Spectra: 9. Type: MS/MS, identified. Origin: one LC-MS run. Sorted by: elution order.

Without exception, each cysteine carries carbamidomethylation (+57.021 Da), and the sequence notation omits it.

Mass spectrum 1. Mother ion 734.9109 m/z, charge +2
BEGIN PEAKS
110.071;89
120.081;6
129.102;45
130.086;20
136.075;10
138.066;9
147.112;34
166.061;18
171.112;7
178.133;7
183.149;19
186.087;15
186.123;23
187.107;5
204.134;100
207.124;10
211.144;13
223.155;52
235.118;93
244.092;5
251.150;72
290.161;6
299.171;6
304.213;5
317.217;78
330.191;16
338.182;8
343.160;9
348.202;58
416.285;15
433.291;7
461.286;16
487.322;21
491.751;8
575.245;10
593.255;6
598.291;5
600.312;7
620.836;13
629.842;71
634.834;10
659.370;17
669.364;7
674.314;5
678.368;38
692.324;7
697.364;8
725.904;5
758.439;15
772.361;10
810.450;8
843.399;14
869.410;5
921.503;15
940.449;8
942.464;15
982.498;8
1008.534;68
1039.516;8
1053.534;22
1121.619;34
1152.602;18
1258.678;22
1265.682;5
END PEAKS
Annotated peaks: 110.071 imm H, 129.102 y1-H2O, 130.086 y1-NH3, 136.075 imm Y, 147.112 y1, 171.112 int. AV, 183.149 a2, 186.123 y2-H2O, 187.107 y2-NH3, 204.134 y2, 207.124 int. PH-CO, 211.144 b2, 223.155 int. HL-CO, 235.118 int. PH, 244.092 int. GDA, 251.150 int. HL, 317.217 y3, 330.191 y7 2+, 338.182 int. HLS, 343.160 int. VGDA, 348.202 b3, 416.285 y4, 433.291 a4, 461.286 b4, 487.322 y5, 491.751 b9 2+, 620.836 y12-H2O 2+, 629.842 y12 2+, 659.370 y7, 669.364 y13-H2O 2+, 678.368 y13 2+, 697.364 int. PHLSYV, 725.904 precursor-H2O 2+, 758.439 y8, 810.450 b7, 921.503 y9, 982.498 b9, 1008.534 y10, 1053.534 b10, 1121.619 y11, 1152.602 b11, 1258.678 y12, 1265.682 b12
Putative IDs:
  IPHLSYVGDAVLGK: 99%

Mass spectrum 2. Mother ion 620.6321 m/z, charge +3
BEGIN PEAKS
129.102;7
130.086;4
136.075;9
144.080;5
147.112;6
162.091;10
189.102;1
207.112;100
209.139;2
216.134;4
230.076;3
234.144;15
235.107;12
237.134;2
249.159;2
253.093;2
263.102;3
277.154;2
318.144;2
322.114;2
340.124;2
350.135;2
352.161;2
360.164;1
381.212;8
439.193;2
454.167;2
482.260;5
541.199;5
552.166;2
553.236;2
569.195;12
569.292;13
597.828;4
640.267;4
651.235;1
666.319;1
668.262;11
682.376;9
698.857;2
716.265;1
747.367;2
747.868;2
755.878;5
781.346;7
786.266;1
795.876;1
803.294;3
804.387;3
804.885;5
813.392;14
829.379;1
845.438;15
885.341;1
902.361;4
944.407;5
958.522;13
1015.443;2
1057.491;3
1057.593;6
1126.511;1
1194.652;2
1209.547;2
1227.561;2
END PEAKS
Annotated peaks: 129.102 y1-H2O, 130.086 y1-NH3, 136.075 imm Y, 147.112 y1, 207.112 a2, 209.139 int. HV-CO, 216.134 y2-H2O, 230.076 int. DN, 234.144 y2, 235.107 b2, 237.134 int. HV, 249.159 int. IY-CO, 253.093 int. DH, 263.102 int. FD, 277.154 int. IY, 322.114 int. SDH-H2O, 340.124 int. SDH, 350.135 b3, 352.161 int. DHV, 381.212 y3, 439.193 int. SDHV, 454.167 int. NSDH, 482.260 y4, 569.292 y5, 597.828 y10 2+, 682.376 y6, 698.857 y12 2+, 747.367 y13-NH3 2+, 747.868 y13-NH3 2+ 13C, 755.878 y13 2+, 786.266 b7-NH3, 803.294 b7, 804.387 y14-H2O 2+, 804.885 y14-H2O 2+ 13C, 813.392 y14 2+, 845.438 y7, 885.341 b8-NH3, 902.361 b8, 958.522 y8, 1015.443 b9, 1057.593 y9, 1194.652 y10
Putative IDs:
  SFDNSDHVIYLSTFSK: 99%

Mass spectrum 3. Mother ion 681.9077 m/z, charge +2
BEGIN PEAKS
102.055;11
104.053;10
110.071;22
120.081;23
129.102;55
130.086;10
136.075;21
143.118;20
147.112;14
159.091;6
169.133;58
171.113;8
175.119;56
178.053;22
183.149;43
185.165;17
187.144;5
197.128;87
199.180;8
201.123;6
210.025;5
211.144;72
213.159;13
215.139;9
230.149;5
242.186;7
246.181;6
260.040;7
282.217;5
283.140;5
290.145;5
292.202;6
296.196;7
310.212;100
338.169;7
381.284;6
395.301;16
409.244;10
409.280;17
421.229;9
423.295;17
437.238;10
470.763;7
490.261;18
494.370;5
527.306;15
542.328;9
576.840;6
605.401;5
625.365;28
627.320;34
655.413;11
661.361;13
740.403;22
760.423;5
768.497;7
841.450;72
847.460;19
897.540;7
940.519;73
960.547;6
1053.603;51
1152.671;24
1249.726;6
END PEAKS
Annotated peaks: 110.071 imm H, 169.133 int. PV-CO, 175.119 y1, 183.149 a2, 185.165 int. VI-CO, 187.144 int. TL-CO, 197.128 int. PV, 201.123 int. VT, 211.144 b2, 213.159 int. VI, 215.139 int. TL, 282.217 a3, 290.145 y2, 292.202 b3-H2O, 310.212 b3, 395.301 a4, 409.280 int. PVIV, 421.229 y7 2+, 423.295 b4, 470.763 y8 2+, 490.261 y4, 527.306 y9 2+, 576.840 y10 2+, 605.401 b6-H2O, 625.365 y11 2+, 627.320 y5, 740.403 y6, 841.450 y7, 940.519 y8, 1053.603 y9, 1152.671 y10, 1249.726 y11
Putative IDs:
  LPVIVTLHSLDR: 99%

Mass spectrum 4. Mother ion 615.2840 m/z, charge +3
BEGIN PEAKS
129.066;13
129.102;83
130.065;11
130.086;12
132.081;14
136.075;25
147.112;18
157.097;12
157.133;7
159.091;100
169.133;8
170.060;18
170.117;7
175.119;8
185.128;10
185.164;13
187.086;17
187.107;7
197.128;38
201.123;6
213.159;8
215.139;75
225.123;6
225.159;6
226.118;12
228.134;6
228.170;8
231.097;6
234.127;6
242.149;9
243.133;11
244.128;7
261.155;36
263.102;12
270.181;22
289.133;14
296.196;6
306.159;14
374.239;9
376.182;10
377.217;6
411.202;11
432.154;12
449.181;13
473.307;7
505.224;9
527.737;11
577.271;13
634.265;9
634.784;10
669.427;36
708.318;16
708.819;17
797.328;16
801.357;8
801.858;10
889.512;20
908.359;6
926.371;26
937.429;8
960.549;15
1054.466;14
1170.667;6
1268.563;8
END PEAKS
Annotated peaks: 129.102 y1-H2O, 130.086 y1-NH3, 136.075 imm Y, 147.112 y1, 159.091 imm W, 215.139 a2, 225.123 b2-H2O, 228.170 int. VK, 243.133 b2, 244.128 y2-NH3, 261.155 y2, 263.102 int. FD, 376.182 y3, 411.202 b3-H2O, 449.181 int. WFD, 505.224 y4, 527.737 y8 2+, 577.271 y9 2+, 634.265 y5, 634.784 y10 2+, 708.318 y11 2+, 708.819 y11 2+ 13C, 797.328 y6, 801.357 y12 2+, 801.858 y12 2+ 13C, 908.359 y7-H2O, 926.371 y7, 1054.466 y8, 1268.563 y10
Putative IDs:
  EIWFDVKEYEEDNK: 99%

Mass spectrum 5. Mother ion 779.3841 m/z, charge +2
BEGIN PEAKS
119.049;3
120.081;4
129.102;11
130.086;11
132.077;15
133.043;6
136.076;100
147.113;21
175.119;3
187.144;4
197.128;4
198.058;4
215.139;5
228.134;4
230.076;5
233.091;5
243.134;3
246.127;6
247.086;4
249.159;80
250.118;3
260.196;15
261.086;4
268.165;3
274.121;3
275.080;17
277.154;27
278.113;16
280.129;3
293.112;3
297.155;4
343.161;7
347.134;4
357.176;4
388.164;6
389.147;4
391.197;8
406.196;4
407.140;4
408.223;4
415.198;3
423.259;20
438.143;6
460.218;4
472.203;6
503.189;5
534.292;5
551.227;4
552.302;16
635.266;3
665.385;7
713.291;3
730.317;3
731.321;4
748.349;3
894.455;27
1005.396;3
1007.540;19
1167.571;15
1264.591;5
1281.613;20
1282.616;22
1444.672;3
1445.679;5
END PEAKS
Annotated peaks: 129.102 y1-H2O, 130.086 y1-NH3, 133.043 imm C(cam), 136.076 imm Y, 147.113 y1, 215.139 int. LE-CO, 228.134 int. NL, 230.076 int. DN, 243.134 int. LE, 246.127 int. CL-CO, 247.086 int. NC-CO, 249.159 a2, 250.118 int. YN-CO, 260.196 y2, 274.121 int. CL, 275.080 int. NC, 277.154 b2, 278.113 int. YN, 293.112 int. EY, 343.161 int. LDN, 357.176 int. NLE, 388.164 int. NCL, 389.147 int. CLD, 391.197 b3, 406.196 int. LEY, 423.259 y3, 438.143 int. YNC, 472.203 int. DNLE, 503.189 int. NCLD, 534.292 y4-H2O, 551.227 b4, 552.302 y4, 665.385 y5, 894.455 y7, 1007.540 y8, 1167.571 y9, 1264.591 y10-NH3, 1281.613 y10, 1282.616 y10 13C, 1444.672 y11, 1445.679 y11 13C
Putative IDs:
  IYNCLDNLEYLK: 99%

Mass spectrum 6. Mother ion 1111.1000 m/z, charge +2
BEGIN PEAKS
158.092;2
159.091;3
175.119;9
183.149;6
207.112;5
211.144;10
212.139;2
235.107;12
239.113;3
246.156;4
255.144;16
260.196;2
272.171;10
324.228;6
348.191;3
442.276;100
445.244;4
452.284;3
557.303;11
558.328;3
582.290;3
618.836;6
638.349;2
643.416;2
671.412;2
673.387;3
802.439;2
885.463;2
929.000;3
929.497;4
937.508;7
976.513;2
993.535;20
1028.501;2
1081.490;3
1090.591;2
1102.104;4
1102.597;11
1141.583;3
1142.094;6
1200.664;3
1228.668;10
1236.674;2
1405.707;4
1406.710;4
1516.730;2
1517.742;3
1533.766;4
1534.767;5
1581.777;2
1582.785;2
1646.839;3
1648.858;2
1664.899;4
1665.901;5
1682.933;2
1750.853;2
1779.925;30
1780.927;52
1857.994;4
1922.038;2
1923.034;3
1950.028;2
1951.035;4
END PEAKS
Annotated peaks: 158.092 y1-NH3, 175.119 y1, 183.149 int. LP-CO, 207.112 a2, 211.144 int. LP, 235.107 b2, 255.144 y2-NH3, 272.171 y2, 324.228 int. LPL, 348.191 b3, 442.276 y4, 445.244 b4, 452.284 int. PLIQ, 557.303 y5, 558.328 b5, 618.836 y11 2+, 638.349 int. PLIQGE, 643.416 a6, 671.412 b6, 929.000 y17-NH3 2+, 929.497 y17-NH3 2+ 13C, 937.508 y17 2+, 976.513 y9-NH3, 993.535 y9, 1102.104 precursor-H2O 2+, 1102.597 precursor-NH3 2+, 1200.664 a11, 1228.668 b11, 1236.674 y11, 1405.707 y13-NH3, 1406.710 y13-NH3 13C, 1533.766 y14-NH3, 1534.767 y14-NH3 13C, 1646.839 y15-NH3, 1664.899 b15, 1665.901 b15 13C, 1779.925 b16, 1780.927 b16 13C, 1922.038 a18, 1923.034 a18 13C, 1950.028 b18, 1951.035 b18 13C
Putative IDs:
  YALPLIQGESRPPIEDGLPR: 99%

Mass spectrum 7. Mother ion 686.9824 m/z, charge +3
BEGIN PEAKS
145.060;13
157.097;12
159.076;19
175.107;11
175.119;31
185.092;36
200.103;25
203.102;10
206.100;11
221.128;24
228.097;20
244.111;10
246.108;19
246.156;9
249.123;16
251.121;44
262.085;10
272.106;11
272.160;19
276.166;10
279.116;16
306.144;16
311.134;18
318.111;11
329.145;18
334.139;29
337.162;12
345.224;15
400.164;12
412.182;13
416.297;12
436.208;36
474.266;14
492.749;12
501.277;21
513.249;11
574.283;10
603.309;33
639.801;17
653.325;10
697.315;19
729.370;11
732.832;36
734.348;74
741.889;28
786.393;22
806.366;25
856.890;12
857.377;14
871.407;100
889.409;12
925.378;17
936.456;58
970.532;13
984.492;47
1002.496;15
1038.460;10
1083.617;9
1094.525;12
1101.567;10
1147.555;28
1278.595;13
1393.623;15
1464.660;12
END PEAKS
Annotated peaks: 145.060 b2, 159.076 int. GT, 175.107 int. TT-CO, 175.119 y1, 185.092 int. TT-H2O, 203.102 int. TT, 221.128 int. TF-CO, 228.097 b3-H2O, 246.108 b3, 246.156 y2, 249.123 int. TF, 318.111 int. ADM, 329.145 b4-H2O, 334.139 int. FAD, 345.224 y3, 436.208 y7 2+, 474.266 y4, 492.749 y8 2+, 574.283 y9 2+, 603.309 y5, 639.801 y10 2+, 697.315 y11 2+, 732.832 y12 2+, 734.348 y6, 806.366 y13 2+, 856.890 y14 2+, 871.407 y7, 984.492 y8, 1147.555 y9, 1278.595 y10, 1393.623 y11, 1464.660 y12
Putative IDs:
  SGTTTFADMYLHMEEVAR: 99%

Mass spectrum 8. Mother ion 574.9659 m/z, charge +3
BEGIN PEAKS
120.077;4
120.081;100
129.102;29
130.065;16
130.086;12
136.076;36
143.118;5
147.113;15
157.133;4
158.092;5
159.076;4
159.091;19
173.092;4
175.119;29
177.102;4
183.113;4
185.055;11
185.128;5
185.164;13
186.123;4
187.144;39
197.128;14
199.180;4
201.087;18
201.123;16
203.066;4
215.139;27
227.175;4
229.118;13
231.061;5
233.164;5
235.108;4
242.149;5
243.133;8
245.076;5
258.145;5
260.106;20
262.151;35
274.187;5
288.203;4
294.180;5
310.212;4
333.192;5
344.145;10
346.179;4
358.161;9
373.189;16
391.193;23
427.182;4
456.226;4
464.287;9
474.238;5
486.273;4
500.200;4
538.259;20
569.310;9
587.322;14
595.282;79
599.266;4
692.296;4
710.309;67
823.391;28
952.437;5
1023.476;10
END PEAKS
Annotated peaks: 120.081 imm F, 157.133 int. LA-CO, 158.092 y1-NH3, 173.092 int. AE-CO, 175.119 y1, 185.128 int. LA, 187.144 a2, 197.128 b2-H2O, 199.180 int. LL-CO, 201.087 int. AE, 201.123 int. LD-CO, 215.139 b2, 227.175 int. LL, 229.118 int. LD, 242.149 int. QL, 243.133 int. EL, 260.106 int. MQ, 262.151 y2, 346.179 b3, 358.161 int. ELD, 373.189 int. LMQ, 391.193 y3, 456.226 b4-H2O, 474.238 b4, 486.273 int. LMQL, 538.259 y4, 569.310 b5-H2O, 587.322 b5, 595.282 y5, 692.296 y6-H2O, 710.309 y6, 823.391 y7, 952.437 y8, 1023.476 y9
Putative IDs:
  TLMQLLAELDGFESR: 90%

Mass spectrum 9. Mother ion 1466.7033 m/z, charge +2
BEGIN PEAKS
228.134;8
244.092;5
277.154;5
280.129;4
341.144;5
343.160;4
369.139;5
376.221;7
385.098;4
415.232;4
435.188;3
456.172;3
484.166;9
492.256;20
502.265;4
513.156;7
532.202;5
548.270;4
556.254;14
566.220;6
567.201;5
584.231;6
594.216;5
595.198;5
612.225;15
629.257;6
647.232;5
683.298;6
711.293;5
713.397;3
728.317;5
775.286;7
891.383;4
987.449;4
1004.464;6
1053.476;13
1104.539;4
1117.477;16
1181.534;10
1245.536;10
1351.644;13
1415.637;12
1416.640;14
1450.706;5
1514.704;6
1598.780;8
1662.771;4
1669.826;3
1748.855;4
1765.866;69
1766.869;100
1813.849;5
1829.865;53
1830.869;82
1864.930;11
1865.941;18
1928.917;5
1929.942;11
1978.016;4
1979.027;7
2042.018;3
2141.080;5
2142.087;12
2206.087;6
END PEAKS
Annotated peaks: 228.134 int. GLG, 376.221 int. VYL, 415.232 int. VPAF, 492.256 y4-CH4SO, 556.254 y4, 612.225 b6-NH3, 629.257 b6, 711.293 b7-NH3, 728.317 b7, 891.383 b8, 987.449 b9-NH3, 1004.464 b9, 1053.476 y8-CH4SO, 1117.477 y8, 1181.534 y10-CH4SO, 1245.536 y10, 1351.644 y12-CH4SO, 1415.637 y12, 1416.640 y12 13C, 1450.706 y13-CH4SO, 1514.704 y13, 1765.866 y16-CH4SO, 1766.869 y16-CH4SO 13C, 1829.865 y16, 1830.869 y16 13C, 1864.930 y17-CH4SO, 1865.941 y17-CH4SO 13C, 1928.917 y17, 1978.016 y18-CH4SO, 1979.027 y18-CH4SO 13C, 2042.018 y18, 2141.080 y19-CH4SO
Putative IDs:
  VEDNNGVYLVPAFVGLGAPYWDM(ox)YAR: 90%

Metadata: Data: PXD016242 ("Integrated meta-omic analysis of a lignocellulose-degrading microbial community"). A cellulose-degrading, methane-producing microbial consortium (SEM1b) enriched from a biogas reactor was grown on spruce cellulose and sampled over its life cycle at eight time points in triplicate flasks. Metaproteomics, with metatranscriptomics and metabolomics, was used to estimate absolute protein and RNA levels and protein-to-RNA ratios per population over time. Sample details: organism: SEM1b microbial consortium (Ruminiclostridium thermocellum, Coprothermobacter proteolyticus, Methanothermobacter thermautotrophicus and others); material: cells from culture; medium: spruce cellulose medium; time: 18 h. The peptides result from digestion with trypsin. Fragmentation by HCD; spectra measured on Q Exactive.